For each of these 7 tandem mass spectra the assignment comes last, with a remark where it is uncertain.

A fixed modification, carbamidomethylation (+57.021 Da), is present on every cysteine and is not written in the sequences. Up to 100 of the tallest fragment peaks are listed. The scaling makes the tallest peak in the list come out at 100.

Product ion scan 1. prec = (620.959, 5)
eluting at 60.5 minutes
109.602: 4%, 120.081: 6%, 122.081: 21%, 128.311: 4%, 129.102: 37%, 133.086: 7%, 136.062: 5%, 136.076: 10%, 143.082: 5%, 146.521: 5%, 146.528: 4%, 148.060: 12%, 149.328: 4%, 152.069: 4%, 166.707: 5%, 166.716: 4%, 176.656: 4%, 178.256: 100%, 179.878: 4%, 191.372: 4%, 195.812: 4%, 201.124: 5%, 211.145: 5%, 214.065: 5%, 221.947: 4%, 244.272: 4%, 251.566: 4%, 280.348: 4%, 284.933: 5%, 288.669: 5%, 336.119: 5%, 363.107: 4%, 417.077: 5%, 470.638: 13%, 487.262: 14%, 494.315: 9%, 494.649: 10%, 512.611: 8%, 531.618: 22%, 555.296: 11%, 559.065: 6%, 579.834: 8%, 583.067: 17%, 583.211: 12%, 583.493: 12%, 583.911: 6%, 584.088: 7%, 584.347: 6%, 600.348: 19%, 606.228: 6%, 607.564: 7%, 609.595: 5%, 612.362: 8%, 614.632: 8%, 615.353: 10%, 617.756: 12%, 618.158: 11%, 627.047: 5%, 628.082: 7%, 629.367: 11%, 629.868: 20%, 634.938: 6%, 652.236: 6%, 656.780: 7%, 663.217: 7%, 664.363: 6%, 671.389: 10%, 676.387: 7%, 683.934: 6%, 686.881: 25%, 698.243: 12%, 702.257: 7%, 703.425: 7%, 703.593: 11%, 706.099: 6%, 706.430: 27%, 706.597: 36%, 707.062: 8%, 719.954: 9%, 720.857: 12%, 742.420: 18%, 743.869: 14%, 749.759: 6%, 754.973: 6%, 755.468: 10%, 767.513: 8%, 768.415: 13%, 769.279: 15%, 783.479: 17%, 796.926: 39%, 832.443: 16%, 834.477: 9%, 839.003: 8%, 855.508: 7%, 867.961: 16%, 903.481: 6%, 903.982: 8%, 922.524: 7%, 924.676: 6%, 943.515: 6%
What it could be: no reliable match

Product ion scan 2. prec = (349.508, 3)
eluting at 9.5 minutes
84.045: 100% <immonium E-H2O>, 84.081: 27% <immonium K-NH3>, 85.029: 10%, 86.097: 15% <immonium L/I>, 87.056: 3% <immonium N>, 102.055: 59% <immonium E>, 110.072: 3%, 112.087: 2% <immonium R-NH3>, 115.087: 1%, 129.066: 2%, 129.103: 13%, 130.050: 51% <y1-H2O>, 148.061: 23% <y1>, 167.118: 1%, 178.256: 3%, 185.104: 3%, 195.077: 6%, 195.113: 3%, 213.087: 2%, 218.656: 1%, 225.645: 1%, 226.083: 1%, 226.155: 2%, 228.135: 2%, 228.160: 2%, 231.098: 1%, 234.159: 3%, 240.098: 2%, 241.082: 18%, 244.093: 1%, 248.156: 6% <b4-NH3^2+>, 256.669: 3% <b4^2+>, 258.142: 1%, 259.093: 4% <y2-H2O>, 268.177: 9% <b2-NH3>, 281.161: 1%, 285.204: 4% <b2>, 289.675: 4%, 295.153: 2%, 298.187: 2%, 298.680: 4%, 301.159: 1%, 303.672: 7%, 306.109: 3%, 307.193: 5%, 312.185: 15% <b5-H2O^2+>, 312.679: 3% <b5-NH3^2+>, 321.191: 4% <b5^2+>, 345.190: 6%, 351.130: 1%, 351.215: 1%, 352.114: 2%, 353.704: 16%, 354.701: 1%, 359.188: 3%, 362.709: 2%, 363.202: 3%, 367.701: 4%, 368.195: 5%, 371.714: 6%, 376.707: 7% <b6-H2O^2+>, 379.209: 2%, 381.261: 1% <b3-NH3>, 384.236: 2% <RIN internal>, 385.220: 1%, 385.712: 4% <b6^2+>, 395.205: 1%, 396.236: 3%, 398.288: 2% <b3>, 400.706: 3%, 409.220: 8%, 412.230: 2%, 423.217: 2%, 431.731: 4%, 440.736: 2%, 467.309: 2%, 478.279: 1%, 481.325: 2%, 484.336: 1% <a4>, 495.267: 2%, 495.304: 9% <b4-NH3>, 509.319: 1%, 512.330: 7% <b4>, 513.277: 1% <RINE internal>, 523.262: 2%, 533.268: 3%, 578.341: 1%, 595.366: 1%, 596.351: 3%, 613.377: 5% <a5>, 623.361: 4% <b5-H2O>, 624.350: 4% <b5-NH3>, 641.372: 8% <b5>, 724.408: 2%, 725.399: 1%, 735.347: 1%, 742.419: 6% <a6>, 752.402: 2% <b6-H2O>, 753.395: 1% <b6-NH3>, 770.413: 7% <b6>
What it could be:
- KRINEEEE (95%)
Share of listed intensity explained: 65%; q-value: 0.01

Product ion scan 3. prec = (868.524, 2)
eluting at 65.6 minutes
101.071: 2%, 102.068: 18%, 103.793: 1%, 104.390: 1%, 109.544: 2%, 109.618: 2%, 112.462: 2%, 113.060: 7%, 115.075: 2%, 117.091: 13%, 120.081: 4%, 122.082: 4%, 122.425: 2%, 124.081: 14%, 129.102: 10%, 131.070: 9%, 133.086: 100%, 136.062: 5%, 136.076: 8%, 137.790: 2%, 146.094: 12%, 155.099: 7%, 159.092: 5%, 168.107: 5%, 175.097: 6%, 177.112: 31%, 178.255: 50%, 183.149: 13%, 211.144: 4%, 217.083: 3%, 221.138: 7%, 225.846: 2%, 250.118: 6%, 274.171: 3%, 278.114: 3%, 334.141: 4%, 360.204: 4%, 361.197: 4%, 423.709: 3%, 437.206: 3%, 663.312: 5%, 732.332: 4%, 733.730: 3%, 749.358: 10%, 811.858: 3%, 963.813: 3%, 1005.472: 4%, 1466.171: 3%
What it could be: unassigned

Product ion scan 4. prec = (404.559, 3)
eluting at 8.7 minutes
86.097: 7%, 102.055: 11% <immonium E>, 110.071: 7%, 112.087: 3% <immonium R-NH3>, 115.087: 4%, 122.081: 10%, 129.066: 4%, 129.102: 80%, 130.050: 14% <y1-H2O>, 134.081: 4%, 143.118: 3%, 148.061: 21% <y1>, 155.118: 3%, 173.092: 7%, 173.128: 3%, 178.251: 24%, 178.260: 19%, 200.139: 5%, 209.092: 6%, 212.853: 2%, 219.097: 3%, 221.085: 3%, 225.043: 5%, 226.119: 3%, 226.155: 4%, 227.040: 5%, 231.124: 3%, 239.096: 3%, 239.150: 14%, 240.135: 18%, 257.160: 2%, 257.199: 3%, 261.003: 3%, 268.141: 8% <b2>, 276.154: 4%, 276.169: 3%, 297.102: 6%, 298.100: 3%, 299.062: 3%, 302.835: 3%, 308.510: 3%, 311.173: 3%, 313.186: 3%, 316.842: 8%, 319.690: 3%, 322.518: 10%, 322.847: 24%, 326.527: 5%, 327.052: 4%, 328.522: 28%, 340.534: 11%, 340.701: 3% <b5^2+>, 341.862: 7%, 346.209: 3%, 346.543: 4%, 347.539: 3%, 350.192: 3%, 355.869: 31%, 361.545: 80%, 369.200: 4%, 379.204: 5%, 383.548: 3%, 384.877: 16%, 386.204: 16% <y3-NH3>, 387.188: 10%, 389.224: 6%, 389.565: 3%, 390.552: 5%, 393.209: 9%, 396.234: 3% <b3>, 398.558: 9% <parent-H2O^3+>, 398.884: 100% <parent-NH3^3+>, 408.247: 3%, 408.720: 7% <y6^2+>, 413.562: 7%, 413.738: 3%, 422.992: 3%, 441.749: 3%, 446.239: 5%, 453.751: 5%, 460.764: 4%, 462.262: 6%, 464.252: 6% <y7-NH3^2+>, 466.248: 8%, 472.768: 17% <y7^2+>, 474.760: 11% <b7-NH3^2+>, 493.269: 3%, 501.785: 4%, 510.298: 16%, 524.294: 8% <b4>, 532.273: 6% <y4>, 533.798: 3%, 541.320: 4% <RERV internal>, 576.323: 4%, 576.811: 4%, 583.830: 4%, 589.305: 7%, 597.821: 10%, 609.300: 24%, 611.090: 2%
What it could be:
- (pyro)-QRKQRERVE (80%)

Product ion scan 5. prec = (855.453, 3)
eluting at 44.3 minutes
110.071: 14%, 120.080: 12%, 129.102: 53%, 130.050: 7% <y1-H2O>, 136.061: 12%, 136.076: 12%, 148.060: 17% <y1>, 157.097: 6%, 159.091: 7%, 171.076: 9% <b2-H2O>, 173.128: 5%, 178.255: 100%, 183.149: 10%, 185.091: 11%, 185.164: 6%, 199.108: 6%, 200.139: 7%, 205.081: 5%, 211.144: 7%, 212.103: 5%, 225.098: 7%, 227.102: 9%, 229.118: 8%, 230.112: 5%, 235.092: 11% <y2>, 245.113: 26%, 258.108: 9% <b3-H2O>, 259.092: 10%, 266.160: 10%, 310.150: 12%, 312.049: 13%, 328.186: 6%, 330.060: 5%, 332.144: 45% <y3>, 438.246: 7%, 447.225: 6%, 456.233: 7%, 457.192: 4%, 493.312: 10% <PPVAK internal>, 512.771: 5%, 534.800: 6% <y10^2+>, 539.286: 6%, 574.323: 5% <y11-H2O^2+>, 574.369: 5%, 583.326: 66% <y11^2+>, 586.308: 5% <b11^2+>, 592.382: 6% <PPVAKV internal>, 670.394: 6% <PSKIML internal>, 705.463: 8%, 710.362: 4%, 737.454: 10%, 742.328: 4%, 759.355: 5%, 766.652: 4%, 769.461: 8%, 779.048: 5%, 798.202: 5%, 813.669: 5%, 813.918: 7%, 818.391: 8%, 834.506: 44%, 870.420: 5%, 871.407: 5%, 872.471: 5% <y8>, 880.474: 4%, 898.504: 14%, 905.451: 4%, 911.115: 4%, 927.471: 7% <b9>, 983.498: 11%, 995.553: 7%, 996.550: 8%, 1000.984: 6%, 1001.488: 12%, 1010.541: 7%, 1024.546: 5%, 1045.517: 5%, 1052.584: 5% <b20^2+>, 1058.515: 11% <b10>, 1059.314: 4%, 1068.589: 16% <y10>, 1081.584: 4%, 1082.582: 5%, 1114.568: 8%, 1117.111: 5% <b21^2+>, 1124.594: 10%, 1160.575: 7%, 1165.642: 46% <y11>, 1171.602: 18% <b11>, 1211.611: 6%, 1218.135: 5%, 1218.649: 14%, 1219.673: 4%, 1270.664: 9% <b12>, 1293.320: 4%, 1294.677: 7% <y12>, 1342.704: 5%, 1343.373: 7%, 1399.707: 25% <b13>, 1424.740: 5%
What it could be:
- STSPEPSKIMLVEPPVAKVLEPSE (90%)
Share of listed intensity explained: 33%; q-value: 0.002

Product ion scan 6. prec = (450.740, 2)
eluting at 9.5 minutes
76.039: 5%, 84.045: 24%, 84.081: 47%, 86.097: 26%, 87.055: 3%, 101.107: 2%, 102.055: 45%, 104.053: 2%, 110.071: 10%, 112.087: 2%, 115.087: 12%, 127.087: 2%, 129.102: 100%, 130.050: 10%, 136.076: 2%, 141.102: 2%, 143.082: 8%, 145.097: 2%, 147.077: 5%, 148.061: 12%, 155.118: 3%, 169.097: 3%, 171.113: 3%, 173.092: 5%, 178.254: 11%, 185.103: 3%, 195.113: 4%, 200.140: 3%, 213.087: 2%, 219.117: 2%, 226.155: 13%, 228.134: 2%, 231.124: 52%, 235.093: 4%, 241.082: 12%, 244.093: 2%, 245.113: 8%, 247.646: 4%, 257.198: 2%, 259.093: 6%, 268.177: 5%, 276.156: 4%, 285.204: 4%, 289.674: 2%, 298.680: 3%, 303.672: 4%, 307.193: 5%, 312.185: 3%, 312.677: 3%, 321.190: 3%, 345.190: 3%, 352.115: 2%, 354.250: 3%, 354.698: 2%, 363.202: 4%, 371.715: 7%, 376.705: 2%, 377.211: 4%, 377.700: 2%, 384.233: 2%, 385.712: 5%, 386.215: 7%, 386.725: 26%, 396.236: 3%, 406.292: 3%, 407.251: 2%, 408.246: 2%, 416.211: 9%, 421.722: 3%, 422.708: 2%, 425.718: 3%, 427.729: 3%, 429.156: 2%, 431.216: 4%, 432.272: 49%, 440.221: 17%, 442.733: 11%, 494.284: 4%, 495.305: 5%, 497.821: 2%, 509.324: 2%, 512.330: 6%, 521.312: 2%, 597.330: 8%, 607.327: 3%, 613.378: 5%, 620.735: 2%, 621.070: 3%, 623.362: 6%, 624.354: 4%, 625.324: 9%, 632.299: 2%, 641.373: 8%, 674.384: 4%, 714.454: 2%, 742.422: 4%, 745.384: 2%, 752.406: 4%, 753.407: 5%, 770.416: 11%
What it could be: no confident match

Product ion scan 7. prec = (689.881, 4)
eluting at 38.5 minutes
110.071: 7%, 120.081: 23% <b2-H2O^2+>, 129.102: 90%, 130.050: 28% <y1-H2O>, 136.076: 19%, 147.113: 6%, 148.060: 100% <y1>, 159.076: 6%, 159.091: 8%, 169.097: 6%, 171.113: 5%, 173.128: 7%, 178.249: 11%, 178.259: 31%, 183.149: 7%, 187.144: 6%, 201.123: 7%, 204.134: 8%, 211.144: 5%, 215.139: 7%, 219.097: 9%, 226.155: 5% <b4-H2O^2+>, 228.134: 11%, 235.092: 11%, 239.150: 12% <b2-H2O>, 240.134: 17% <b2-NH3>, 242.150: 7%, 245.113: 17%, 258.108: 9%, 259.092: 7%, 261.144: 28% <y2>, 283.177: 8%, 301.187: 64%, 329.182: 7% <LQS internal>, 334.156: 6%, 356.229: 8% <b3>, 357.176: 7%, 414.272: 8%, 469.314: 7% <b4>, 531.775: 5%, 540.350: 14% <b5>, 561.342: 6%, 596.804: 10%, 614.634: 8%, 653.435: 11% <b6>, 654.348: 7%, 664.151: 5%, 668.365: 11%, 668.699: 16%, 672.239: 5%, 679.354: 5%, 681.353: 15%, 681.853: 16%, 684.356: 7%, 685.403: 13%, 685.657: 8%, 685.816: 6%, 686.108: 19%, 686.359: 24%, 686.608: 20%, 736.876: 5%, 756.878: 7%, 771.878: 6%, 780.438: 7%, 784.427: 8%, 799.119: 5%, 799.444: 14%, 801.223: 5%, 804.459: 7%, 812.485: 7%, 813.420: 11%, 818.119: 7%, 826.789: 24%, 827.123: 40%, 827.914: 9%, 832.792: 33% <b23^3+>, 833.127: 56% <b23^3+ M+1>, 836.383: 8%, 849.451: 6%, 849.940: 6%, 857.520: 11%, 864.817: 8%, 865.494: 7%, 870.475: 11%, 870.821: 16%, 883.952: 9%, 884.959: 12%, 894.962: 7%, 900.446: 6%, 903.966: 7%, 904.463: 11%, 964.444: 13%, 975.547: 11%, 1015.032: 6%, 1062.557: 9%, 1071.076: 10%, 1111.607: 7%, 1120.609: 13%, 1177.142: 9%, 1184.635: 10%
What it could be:
- KQVLALQSQLADTKKKVDDDLGTIE (90%)
Share of listed intensity explained: 26%; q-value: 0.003

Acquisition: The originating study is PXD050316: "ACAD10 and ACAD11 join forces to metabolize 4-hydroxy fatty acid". The sample comes from Homo sapiens. Enzymatic digestion was performed using Glu-C. Fragmentation by HCD; spectra measured on Orbitrap Fusion Lumos.